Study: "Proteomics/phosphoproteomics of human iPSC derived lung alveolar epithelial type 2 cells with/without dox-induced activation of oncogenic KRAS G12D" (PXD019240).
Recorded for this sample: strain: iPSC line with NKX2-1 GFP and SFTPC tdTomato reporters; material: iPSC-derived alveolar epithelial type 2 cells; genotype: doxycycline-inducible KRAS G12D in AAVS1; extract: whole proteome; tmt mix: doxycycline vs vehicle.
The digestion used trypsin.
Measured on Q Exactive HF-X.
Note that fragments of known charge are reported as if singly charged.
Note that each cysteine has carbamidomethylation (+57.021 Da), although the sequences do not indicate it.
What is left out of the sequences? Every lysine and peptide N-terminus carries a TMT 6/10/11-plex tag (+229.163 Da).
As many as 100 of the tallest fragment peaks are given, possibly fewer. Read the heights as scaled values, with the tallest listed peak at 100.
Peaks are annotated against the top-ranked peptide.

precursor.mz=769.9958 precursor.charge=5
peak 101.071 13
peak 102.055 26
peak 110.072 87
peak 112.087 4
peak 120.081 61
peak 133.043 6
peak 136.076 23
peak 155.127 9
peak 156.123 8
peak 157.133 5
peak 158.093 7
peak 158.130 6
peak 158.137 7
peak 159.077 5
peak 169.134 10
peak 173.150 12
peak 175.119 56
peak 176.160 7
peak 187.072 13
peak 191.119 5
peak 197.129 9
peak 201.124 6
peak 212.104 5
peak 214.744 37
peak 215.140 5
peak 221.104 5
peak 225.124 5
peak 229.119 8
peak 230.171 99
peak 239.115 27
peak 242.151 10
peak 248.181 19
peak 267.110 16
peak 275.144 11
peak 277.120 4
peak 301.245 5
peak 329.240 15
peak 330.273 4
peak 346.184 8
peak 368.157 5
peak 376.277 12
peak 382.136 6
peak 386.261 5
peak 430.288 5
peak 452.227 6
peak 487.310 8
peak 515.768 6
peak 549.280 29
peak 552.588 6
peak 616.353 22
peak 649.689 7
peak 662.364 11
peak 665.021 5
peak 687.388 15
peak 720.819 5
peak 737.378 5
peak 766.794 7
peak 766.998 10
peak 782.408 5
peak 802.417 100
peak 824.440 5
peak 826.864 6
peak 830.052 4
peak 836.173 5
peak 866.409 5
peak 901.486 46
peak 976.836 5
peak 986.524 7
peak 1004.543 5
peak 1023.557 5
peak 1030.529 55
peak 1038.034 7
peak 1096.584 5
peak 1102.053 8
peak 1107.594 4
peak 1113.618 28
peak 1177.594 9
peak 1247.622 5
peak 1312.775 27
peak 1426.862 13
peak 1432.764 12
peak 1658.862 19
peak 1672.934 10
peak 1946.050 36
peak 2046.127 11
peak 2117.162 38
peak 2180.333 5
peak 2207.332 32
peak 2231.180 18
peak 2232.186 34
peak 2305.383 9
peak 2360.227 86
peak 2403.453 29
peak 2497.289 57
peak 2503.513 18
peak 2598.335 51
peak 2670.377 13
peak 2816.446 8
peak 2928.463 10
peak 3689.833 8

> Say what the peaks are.
175.119 (y1); 1113.618 (y7); 1672.934 (y10); 1946.050 (y13); 2231.180 (y16); 2360.227 (y17); 2497.289 (y18); 2598.335 (y19); 2816.446 (y21); 329.240 (b1); 430.288 (b2); 487.310 (b3); 616.353 (b4); 687.388 (b5); 802.417 (b6); 901.486 (b7); 1030.529 (b8); 1177.594 (b9); 158.093 (y1-NH3); 1096.584 (y7-NH3); 2928.463 (y22-NH3); 301.245 (a1); 159.077 (internal-TG); 187.072 (internal-GE); 201.124 (internal-VE-CO); 221.104 (internal-TH-H2O); 229.119 (internal-VE); 239.115 (internal-TH); 242.151 (internal-AVA); 267.110 (internal-HE); 277.120 (internal-EF); 368.157 (internal-THE); 382.136 (internal-HED); 101.071 (imm(Q)); 102.055 (imm(E)); 110.072 (imm(H)); 112.087 (imm(R-NH3)); 120.081 (imm(F)); 230.171 (tag ion); 2232.186 (y16 iso1)

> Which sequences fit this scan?
VTGEADVEFATHEDAVAAMSKDKANMQHR
Reliability: good

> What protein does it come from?
Heterogeneous nuclear ribonucleoprotein H (HNRNPH1, P31943), residues 327 to 355.

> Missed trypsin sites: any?
The count is 2, after K21 and K23.

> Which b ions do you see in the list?
b1, b2, b3, b4, b5, b6, b7, b8 and b9.

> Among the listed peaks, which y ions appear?
y1, y7, y10, y13, y16, y17, y18, y19 and y21.